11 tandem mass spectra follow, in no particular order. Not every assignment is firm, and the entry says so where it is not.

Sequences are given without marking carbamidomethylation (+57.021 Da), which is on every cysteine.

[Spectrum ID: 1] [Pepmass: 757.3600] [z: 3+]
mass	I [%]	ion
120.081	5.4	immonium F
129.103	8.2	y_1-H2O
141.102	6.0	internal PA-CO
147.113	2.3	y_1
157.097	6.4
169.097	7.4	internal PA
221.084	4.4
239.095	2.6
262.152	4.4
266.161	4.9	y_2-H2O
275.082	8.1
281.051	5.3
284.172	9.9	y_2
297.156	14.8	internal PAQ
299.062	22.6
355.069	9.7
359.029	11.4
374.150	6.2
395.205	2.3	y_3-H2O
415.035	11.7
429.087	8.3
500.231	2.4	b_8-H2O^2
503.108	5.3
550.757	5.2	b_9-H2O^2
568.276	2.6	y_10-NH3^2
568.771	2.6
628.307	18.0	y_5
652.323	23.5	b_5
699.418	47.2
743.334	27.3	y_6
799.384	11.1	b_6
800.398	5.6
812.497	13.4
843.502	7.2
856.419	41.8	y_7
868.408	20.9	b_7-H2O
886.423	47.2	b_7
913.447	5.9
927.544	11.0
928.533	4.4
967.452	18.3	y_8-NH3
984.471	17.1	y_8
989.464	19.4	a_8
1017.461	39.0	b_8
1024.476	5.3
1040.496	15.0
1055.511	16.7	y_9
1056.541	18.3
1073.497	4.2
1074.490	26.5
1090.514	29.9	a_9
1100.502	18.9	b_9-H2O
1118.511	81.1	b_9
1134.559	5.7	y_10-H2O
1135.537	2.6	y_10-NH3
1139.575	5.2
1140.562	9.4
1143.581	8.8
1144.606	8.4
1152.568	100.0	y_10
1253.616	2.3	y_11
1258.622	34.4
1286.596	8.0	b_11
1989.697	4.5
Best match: RPPWDFSMTPAQLDSQEHK [99%]
PTMs: none | Monoisotopic mass: 2269.0586 Da | Precursor mass error: -0.2 ppm | Bonds covered: 12 of 18 | Species: Trichoplusia ni | Measured neutral mass: 2269.058 Da

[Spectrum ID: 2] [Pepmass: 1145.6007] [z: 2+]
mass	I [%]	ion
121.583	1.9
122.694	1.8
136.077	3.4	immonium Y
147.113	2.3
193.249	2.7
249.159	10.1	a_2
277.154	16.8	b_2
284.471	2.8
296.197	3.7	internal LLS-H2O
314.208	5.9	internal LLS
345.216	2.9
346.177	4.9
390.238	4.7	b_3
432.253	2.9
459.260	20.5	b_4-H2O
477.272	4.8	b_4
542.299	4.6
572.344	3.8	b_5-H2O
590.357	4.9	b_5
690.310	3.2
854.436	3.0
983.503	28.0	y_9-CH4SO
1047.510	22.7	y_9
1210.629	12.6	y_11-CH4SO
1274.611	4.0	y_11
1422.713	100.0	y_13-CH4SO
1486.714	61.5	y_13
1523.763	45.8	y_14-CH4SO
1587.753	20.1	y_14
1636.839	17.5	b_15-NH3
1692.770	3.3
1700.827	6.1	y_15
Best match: YLLSLLTPDNLPANQM[Oxidation]LAMR [50%]; alternatively YLLSLLTPDNLPANQMLAM[Oxidation]R [40%]
Species: Trichoplusia ni | Measured neutral mass: 2289.187 Da

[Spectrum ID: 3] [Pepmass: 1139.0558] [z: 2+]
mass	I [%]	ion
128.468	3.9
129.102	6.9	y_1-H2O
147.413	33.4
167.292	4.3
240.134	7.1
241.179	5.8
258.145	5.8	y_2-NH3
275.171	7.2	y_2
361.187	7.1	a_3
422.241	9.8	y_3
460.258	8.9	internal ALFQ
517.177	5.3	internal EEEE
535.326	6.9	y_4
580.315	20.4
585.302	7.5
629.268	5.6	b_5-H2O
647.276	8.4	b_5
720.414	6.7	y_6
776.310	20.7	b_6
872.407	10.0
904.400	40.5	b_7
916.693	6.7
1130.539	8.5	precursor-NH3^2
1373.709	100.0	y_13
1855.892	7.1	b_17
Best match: KMEEEEKPEGDAALNALFQK [90%]
PTMs: none | Monoisotopic mass: 2276.0995 Da | Precursor mass error: -1.1 ppm | Bonds covered: 7 of 19 | Measured neutral mass: 2276.097 Da

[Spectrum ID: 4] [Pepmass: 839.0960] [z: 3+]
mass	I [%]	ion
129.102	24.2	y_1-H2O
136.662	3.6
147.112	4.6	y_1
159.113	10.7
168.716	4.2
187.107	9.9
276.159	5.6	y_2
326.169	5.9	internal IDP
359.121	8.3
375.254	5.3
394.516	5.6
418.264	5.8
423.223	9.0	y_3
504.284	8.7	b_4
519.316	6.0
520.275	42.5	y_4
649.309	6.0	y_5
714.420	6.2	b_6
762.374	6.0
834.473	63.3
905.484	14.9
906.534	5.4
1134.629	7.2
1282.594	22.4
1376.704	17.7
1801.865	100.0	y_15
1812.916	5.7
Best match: KFIDPLPPIDHSEITYEPFEK [90%]
PTMs: none | Monoisotopic mass: 2514.2682 Da | Precursor mass error: -0.8 ppm | Bonds covered: 7 of 20 | Species: Trichoplusia ni | Measured neutral mass: 2514.266 Da

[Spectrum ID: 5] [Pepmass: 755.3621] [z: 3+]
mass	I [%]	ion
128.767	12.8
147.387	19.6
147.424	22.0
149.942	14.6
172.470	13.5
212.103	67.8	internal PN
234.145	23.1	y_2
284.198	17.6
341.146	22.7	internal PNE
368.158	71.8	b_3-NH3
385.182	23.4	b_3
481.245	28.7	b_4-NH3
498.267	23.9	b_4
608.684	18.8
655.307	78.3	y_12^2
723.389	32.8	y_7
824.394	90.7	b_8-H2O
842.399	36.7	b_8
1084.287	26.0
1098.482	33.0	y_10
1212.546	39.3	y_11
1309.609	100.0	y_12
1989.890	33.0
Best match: QQQIASADLPNEDMSTSTISK [90%]
PTMs: none | Monoisotopic mass: 2263.0638 Da | Precursor mass error: +0.3 ppm | Bonds covered: 8 of 20 | Species: Trichoplusia ni | Measured neutral mass: 2263.064 Da

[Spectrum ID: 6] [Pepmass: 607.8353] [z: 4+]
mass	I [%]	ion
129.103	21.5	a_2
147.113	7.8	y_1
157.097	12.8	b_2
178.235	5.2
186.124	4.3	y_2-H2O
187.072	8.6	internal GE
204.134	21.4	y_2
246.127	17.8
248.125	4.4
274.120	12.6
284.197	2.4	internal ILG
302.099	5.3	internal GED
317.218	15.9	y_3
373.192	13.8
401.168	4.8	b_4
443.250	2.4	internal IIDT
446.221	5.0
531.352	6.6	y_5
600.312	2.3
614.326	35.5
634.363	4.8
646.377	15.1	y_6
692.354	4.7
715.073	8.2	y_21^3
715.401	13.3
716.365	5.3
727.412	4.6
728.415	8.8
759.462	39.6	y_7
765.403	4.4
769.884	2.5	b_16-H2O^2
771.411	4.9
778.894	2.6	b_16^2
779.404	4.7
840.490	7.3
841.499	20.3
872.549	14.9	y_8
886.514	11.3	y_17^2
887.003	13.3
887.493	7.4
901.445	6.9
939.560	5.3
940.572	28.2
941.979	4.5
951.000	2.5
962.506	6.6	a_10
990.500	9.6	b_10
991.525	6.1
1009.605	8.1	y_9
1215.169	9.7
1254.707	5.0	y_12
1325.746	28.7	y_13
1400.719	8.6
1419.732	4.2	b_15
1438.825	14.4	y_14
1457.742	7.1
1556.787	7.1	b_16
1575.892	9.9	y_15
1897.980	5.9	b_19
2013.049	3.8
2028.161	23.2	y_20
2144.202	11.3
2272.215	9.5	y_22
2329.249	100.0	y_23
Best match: VGEDGAKPVHLAGSTHIIDTILGK [99%]
PTMs: none | Monoisotopic mass: 2427.3122 Da | Precursor mass error: -0.0 ppm | Bonds covered: 17 of 23 | Species: Trichoplusia ni | Measured neutral mass: 2427.312 Da

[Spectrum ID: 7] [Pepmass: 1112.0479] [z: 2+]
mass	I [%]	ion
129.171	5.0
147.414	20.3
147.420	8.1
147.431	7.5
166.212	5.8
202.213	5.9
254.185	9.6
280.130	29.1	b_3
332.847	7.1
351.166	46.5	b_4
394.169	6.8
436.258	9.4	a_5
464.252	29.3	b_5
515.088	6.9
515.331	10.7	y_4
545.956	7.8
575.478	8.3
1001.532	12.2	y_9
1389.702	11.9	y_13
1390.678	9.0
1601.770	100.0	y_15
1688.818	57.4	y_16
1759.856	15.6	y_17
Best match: [Gln->pyro-Glu]-QAPAIASPDTDTASQAAEILNR [90%]
PTMs: cyclisation to pyroglutamate on the N-terminus | Monoisotopic mass: 2222.0815 Da | Precursor mass error: -0.1 ppm | Bonds covered: 8 of 21 | Species: Trichoplusia ni | Measured neutral mass: 2222.081 Da

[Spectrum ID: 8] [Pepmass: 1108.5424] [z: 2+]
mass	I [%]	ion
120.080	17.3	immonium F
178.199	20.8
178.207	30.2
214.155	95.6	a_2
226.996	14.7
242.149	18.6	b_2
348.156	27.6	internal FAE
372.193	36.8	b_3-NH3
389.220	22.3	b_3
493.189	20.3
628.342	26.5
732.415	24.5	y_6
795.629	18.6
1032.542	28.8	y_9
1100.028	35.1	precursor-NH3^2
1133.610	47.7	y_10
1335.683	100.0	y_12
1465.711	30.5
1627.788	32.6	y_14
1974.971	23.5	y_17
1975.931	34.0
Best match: QIFAEYEAMTGKDIEETIK [90%]
PTMs: none | Monoisotopic mass: 2215.0719 Da | Precursor mass error: -0.7 ppm | Bonds covered: 7 of 18 | Species: Trichoplusia ni | Measured neutral mass: 2215.070 Da

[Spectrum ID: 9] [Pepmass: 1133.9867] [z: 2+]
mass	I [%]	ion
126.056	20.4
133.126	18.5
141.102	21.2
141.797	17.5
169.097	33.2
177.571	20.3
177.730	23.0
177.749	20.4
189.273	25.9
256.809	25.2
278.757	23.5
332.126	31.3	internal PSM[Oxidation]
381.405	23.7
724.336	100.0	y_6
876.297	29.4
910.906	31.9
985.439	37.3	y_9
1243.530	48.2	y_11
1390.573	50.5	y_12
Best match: DVPAPSM[Oxidation]YFEEGGFPDYAMK [60%]
Measured neutral mass: 2265.959 Da

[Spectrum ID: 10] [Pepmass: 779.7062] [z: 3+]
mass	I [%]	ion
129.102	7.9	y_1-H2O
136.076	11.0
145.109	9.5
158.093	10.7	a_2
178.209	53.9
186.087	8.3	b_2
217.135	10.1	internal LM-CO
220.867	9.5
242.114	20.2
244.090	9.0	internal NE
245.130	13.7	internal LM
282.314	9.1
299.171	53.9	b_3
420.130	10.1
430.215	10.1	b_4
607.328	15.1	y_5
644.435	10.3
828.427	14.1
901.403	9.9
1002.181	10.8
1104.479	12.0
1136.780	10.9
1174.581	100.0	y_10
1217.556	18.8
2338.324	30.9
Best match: NALMVLNEM[Oxidation]MPNEQVANQFK [45%]; alternatively NALMVLNEMM[Oxidation]PNEQVANQFK [45%]
Species: Trichoplusia ni | Measured neutral mass: 2336.097 Da

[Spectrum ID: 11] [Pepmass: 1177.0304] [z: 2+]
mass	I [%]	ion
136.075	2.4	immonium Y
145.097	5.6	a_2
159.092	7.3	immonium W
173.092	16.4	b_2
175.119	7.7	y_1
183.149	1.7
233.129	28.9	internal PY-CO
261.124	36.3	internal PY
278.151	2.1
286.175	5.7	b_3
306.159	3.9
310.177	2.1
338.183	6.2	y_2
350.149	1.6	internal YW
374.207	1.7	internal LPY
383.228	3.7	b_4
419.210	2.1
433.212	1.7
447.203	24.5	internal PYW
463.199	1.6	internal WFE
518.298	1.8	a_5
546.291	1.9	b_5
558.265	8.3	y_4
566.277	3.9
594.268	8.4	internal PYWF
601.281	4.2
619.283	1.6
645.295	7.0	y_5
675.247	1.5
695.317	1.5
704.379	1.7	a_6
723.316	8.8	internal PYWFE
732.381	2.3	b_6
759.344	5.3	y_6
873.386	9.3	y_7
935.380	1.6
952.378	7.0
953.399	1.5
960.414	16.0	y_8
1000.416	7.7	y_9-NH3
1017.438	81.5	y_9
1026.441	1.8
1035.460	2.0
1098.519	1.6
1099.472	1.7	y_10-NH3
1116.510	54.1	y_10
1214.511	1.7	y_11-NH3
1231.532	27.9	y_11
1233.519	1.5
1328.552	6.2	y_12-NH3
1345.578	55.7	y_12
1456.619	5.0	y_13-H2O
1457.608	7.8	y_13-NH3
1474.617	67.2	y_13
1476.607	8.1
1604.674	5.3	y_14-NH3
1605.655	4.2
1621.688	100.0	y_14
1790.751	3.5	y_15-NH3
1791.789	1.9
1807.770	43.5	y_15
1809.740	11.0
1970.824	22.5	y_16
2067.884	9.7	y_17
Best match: TALPYWFENDVGSNNSGYYR [99%]
PTMs: none | Monoisotopic mass: 2352.0447 Da | Precursor mass error: +0.6 ppm | Bonds covered: 17 of 19 | Species: Trichoplusia ni | Measured neutral mass: 2352.046 Da

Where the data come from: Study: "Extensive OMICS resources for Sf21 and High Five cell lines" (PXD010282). The study covers Spodoptera frugiperda and Trichoplusia ni. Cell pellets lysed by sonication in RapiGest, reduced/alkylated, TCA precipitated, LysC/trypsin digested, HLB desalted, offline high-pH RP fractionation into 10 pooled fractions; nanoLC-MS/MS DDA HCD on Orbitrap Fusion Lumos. Proteolysis was carried out with trypsin. Peaks come from MaxQuant's processed lists, in which most multiply charged fragments are given as 1+.